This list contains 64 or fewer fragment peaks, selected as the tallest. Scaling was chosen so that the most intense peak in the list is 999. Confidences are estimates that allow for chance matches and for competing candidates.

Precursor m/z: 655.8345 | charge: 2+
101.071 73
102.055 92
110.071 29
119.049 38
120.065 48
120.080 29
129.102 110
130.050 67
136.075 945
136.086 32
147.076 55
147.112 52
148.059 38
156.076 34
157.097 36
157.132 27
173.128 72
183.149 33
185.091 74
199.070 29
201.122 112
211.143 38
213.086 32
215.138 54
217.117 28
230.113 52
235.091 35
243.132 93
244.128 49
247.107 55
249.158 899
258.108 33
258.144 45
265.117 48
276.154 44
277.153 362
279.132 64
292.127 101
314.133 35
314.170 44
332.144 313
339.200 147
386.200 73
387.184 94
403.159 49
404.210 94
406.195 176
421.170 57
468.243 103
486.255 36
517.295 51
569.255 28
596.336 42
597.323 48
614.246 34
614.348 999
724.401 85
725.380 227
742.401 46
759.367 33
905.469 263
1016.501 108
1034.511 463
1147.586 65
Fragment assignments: 147.11 [y1], 276.15 [y2], 404.21 [y3], 517.30 [y4], 614.35 [y5], 742.40 [y6], 905.47 [y7], 1034.51 [y8], 1147.59 [y9], 277.15 [b2], 406.20 [b3], 569.26 [b4], 129.10 [y1-H2O], 258.14 [y2-H2O], 386.20 [y3-H2O], 387.18 [y3-NH3], 596.34 [y5-H2O], 597.32 [y5-NH3], 724.40 [y6-H2O], 725.38 [y6-NH3], 1016.50 [y8-H2O], 249.16 [a2], 183.15 [int PL-CO], 211.14 [int PL], 215.14 [int LE-CO], 230.11 [int QE-CO], 243.13 [int LE], 258.11 [int QE], 292.13 [int YQ], 339.20 [int QPL], 403.16 [int EYQ-H2O], 421.17 [int EYQ], 468.24 [int PLQE], 101.07 [imm(Q)], 102.06 [imm(E)], 136.08 [imm(Y)]
Call: YLEYQPLQEK, 0.99
Modifications: none
Share of listed intensity explained: 80%
Bonds covered: 9 of 9
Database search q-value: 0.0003
Source protein: TnpV protein (GXM18_07905, A0ABX6JEX8)
Position in protein: 80-89
Taxon: Blautia producta
Neutral mass: 1309.654 Da
Order taken from the database: none

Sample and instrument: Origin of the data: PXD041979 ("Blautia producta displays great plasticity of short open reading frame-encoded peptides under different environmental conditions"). Origin (species): Blautia producta ATCC 27340 = DSM 2950. The sample: strain: DSM 2950; genome: CP039126; material: cells; time: exponential phase; medium: YCFA; extract: low-molecular-weight fraction, basic depletion (ACN/TEAB). The proteins were cleaved with trypsin. Note that fragmentation was by HCD.